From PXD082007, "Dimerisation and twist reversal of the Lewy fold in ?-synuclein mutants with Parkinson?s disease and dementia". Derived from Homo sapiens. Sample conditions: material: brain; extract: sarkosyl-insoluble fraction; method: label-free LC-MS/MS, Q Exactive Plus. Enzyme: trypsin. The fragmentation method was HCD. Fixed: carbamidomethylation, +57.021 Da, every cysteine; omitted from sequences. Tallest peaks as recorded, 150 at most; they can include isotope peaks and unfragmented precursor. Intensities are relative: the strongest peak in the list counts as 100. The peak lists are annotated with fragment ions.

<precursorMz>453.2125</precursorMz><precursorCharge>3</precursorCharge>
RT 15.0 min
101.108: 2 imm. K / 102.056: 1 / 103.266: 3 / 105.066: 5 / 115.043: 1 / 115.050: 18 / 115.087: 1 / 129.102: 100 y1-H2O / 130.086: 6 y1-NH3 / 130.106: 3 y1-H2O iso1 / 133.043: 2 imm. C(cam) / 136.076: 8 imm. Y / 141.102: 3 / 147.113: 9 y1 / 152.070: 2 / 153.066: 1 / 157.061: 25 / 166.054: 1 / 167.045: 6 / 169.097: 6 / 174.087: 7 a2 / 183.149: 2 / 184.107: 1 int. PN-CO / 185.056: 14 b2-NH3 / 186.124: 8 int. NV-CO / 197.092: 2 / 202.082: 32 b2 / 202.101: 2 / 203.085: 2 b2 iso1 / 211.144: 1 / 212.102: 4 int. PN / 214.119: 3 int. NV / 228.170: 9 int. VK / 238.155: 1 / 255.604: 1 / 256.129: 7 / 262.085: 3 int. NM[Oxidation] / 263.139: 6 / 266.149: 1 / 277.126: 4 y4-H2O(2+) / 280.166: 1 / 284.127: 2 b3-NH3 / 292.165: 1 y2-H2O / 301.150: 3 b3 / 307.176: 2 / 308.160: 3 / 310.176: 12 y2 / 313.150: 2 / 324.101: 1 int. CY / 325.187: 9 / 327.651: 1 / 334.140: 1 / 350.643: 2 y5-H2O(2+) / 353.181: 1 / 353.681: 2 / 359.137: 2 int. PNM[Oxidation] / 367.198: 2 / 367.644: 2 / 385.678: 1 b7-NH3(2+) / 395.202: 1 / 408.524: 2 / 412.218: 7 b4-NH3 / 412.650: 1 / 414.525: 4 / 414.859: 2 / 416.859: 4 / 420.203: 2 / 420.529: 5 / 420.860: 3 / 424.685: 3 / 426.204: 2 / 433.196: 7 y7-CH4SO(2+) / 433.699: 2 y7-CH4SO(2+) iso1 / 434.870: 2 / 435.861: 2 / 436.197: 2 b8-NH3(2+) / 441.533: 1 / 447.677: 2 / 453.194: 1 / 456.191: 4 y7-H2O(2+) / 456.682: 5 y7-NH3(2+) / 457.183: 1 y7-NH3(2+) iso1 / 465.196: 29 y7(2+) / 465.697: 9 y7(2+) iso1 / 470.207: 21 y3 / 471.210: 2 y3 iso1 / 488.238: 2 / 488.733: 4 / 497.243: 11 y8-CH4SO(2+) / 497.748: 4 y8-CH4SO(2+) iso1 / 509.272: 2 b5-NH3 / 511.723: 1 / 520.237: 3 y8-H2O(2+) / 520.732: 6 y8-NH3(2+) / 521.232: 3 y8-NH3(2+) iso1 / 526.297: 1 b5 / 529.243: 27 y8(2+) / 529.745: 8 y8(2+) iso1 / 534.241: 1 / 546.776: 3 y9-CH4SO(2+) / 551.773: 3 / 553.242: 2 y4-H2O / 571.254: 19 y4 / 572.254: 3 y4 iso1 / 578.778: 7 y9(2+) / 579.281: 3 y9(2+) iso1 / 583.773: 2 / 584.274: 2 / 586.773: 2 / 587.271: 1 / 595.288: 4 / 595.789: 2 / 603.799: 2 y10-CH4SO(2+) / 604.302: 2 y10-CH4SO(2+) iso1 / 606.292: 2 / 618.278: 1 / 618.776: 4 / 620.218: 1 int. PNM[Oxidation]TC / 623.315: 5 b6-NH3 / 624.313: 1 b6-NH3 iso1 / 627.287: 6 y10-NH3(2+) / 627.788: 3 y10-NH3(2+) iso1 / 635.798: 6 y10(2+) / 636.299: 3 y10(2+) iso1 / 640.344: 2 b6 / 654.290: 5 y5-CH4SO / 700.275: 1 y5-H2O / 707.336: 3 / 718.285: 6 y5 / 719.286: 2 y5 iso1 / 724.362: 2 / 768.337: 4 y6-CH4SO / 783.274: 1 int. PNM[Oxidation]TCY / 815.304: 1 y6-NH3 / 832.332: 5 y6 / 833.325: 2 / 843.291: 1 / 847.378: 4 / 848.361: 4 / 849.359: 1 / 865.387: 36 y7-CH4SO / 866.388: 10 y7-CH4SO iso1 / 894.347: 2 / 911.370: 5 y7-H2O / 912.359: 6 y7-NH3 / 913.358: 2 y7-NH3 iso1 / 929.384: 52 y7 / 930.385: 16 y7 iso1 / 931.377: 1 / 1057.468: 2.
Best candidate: SNVKPNM[Oxidation]TCYK
Confidence: 99%
Elemental formula: C56H92N16O19S2 | Calculated mass: 1356.6166 Da | Mass error: -0.7 ppm | Explained intensity: 74% | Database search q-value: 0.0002 | Source protein: Methylmalonate-semialdehyde/malonate-semialdehyde dehydrogenase [acylating], mitochondrial (ALDH6A1, Q02252) | Neutral mass: 1356.616 Da | Cleavage: one end was not made by the enzyme